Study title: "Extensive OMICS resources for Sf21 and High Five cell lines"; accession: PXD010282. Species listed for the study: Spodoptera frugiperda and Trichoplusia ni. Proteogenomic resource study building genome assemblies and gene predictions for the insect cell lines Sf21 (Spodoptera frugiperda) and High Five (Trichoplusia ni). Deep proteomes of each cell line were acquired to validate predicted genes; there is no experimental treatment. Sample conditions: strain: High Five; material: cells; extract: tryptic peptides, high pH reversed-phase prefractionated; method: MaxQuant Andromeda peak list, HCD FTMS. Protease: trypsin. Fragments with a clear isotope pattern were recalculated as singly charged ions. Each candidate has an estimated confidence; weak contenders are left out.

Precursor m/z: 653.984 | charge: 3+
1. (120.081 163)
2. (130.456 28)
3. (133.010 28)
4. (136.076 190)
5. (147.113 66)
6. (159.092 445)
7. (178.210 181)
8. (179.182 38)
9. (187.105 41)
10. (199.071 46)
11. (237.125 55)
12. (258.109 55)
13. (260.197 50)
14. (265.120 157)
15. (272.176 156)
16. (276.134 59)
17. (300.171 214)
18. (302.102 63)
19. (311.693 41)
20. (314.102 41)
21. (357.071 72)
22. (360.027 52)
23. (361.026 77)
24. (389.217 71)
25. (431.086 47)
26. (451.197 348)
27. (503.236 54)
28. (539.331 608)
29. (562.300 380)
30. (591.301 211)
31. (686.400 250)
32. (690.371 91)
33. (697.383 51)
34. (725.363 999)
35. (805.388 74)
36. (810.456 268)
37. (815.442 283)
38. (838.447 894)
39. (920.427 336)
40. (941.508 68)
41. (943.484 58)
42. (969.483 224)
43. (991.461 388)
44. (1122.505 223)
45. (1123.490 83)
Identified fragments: 147.113: y1, 260.197: y2, 591.301: y5, 690.371: y6, 805.388: y7, 920.427: y8, 991.461: y9, 1122.505: y10, 562.300: b4, 725.363: b5, 838.447: b6, 969.483: b7, 810.456: a6, 302.102: internal ADD, 136.076: imm(Y)
Shortlist: {"RIYEYIMADDVDTDIK": "very high, 99%"}
Chemical formula: C86H134N20O30S
Matched intensity: 54%
Cleavages seen: 10 of 15
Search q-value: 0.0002
Protein: Speckle-type POZ protein-like (LOC113491797, A0A7E5V8Z8)
Precursor neutral mass: 1958.930 Da
Order taken from the database: R1-E4, D12-D14